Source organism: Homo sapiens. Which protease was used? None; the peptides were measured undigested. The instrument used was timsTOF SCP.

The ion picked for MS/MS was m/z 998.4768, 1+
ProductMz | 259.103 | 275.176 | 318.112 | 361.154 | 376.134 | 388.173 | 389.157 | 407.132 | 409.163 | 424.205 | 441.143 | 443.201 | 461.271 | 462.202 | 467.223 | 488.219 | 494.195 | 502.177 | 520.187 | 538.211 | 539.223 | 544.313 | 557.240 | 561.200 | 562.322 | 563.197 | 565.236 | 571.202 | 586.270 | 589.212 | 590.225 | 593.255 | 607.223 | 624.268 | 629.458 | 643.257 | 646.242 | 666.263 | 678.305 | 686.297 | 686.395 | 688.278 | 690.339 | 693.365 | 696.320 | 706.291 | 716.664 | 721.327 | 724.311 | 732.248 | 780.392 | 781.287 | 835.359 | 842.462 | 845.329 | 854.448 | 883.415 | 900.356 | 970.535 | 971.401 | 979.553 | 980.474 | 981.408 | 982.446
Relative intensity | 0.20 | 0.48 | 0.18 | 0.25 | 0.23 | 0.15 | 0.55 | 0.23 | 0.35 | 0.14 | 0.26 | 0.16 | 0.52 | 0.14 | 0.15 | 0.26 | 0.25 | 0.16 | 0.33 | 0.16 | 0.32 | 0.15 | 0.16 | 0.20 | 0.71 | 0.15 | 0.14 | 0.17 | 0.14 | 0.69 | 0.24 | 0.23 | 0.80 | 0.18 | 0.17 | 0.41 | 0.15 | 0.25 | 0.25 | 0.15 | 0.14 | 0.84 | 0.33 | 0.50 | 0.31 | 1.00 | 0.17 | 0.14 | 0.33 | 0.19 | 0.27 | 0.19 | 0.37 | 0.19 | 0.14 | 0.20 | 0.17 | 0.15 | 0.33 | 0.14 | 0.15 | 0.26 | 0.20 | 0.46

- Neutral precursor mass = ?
  997.470 Da, found by subtracting 1.00728 from the m/z and multiplying the difference by 1.

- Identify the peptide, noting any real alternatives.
  MSSMTSVQK 99%

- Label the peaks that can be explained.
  {"y2": 275.18, "y4": 461.27, "b5-H2O": 520.19, "b5": 538.21, "y5-H2O": 544.31, "y5": 562.32, "b6-H2O": 607.22, "y6": 693.37, "a7": 696.32, "b7-H2O": 706.29, "b7": 724.31, "y7": 780.39, "b8-NH3": 835.36, "precursor-H2O": 980.47, "precursor-NH3": 981.41}

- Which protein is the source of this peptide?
  ATP-dependent DNA helicase DDX31 (DDX31, Q9H8H2), residues 251 to 259.

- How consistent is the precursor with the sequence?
  From the calculated m/z, 998.4645, an error of +12.3 ppm follows.

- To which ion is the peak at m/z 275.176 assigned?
  mz=275.176; ion=y2; description=the last 2 residues (QK), charge 1+